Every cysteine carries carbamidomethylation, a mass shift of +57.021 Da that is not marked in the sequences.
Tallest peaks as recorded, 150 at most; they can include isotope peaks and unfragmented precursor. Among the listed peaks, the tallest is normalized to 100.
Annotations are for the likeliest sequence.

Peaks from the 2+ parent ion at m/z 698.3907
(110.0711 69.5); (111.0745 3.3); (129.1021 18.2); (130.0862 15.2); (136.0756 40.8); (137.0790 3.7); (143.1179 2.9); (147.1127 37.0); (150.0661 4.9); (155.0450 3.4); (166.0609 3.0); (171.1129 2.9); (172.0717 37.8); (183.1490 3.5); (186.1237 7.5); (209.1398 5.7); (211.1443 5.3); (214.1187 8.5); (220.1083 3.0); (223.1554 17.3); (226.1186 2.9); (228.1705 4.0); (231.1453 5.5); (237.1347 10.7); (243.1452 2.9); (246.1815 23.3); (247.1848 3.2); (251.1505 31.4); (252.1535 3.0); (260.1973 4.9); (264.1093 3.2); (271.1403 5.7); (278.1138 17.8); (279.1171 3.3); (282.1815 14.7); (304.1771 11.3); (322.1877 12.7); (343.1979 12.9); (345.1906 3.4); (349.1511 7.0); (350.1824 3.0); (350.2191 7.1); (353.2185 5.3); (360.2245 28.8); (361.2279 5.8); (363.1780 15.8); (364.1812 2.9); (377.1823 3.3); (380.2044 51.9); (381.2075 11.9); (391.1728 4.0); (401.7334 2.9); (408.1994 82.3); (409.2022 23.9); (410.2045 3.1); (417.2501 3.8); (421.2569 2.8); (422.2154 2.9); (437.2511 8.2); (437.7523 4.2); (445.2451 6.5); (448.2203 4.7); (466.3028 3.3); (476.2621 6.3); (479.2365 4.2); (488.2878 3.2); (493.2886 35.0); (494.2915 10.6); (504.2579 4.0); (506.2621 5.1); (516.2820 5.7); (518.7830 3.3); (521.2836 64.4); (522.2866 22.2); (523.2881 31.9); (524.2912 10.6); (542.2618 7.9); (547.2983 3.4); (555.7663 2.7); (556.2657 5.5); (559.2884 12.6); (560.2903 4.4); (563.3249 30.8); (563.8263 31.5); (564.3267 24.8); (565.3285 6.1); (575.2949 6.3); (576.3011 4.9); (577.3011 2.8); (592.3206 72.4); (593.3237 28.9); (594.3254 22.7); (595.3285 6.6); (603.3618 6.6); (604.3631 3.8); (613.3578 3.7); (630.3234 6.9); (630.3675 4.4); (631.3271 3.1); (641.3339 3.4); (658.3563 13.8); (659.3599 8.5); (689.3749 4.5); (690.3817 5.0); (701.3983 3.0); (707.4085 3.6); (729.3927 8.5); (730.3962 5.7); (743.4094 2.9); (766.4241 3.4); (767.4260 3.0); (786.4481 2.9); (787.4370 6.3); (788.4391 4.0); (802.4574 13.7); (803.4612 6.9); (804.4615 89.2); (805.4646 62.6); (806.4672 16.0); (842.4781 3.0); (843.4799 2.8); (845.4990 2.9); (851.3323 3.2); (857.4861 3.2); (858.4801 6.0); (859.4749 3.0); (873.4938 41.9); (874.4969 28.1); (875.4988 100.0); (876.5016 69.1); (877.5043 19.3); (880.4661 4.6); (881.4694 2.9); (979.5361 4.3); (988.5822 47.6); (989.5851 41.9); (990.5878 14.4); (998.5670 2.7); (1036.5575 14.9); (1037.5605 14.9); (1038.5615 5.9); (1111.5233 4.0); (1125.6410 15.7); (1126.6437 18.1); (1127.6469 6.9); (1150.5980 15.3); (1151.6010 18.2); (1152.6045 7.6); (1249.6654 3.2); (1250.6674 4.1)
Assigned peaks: 147.1127 is y1 | 246.1815 is y2 | 360.2245 is y3 | 523.2881 is y4 | 707.4085 is y6 | 804.4615 is y7 | 875.4988 is y8 | 988.5822 is y9 | 1125.6410 is y10 | 563.3249 is y10^2 | 172.0717 is b2 | 271.1403 is b3 | 408.1994 is b4 | 521.2836 is b5 | 592.3206 is b6 | 689.3749 is b7 | 345.1906 is b7^2 | 802.4574 is b8 | 401.7334 is b8^2 | 873.4938 is b9 | 437.2511 is b9^2 | 1036.5575 is b10 | 518.7830 is b10^2 | 1150.5980 is b11 | 1249.6654 is b12 | 129.1021 is y1-H2O | 130.0862 is y1-NH3 | 228.1705 is y2-H2O | 343.1979 is y3-NH3 | 506.2621 is y4-NH3 | 690.3817 is y6-NH3 | 787.4370 is y7-NH3 | 858.4801 is y8-NH3 | 155.0450 is b2-NH3 | 391.1728 is b4-NH3 | 504.2579 is b5-NH3 | 575.2949 is b6-NH3 | 243.1452 is a3 | 380.2044 is a4 | 493.2886 is a5 | 564.3267 is a6 | 845.4990 is a9 | 183.1490 is internal PL-CO | 186.1237 is internal NV-CO | 209.1398 is internal VH-CO | 211.1443 is internal PL | 214.1187 is internal NV | 223.1554 is internal HL-CO | 237.1347 is internal VH | 251.1505 is internal HL | 278.1138 is internal YN | 282.1815 is internal LAP | 322.1877 is internal HLA | 349.1511 is internal AYN | 350.2191 is internal VHL | 353.2185 is internal APLA | 377.1823 is internal YNV | 421.2569 is internal VHLA | 445.2451 is internal PLAY | 448.2203 is internal AYNV | 559.2884 is internal PLAYN | 658.3563 is internal PLAYNV | 110.0711 is imm(H) | 136.0756 is imm(Y) | 111.0745 is imm(H)+i | 137.0790 is imm(Y)+i | 247.1848 is y2+i | 252.1535 is internal HL+i | 279.1171 is internal YN+i | 361.2279 is y3+i | 381.2075 is a4+i | 409.2022 is b4+i | 410.2045 is b4+2i | 437.7523 is b9^2+i | 494.2915 is a5+i | 522.2866 is b5+i | 524.2912 is y4+i | 560.2903 is internal PLAYN+i | 563.8263 is y10^2+i | 565.3285 is a6+i | 576.3011 is b6-NH3+i | 577.3011 is b6-NH3+2i | 593.3237 is b6+i | 594.3254 is b6+2i | 595.3285 is b6+3i | 659.3599 is internal PLAYNV+i | 788.4391 is y7-NH3+i | 803.4612 is b8+i | 805.4646 is y7+i | 806.4672 is y7+2i | 874.4969 is b9+i | 876.5016 is y8+i | 877.5043 is y8+2i | 989.5851 is y9+i | 990.5878 is y9+2i | 1037.5605 is b10+i | 1038.5615 is b10+2i | 1126.6437 is y10+i | 1127.6469 is y10+2i | 1151.6010 is b11+i | 1152.6045 is b11+2i | 1250.6674 is b12+i
Likeliest peptide: GNVHLAPLAYNVK, near certain
Elemental formula: C64H102N18O17
Error: -0.1 ppm
Bond coverage: 11 of 12
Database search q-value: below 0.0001
Observed mass: 1394.767 Da

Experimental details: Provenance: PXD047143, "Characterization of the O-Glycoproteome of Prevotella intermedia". Species sampled: Prevotella intermedia ATCC 25611 = DSM 20706. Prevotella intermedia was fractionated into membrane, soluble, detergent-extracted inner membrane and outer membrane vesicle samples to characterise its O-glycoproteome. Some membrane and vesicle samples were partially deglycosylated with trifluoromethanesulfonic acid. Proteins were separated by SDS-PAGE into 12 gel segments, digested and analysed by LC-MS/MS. Conditions of this sample: strain: ATCC 25611. Protein digestion was performed with trypsin. The measurements were made on Orbitrap Fusion Lumos.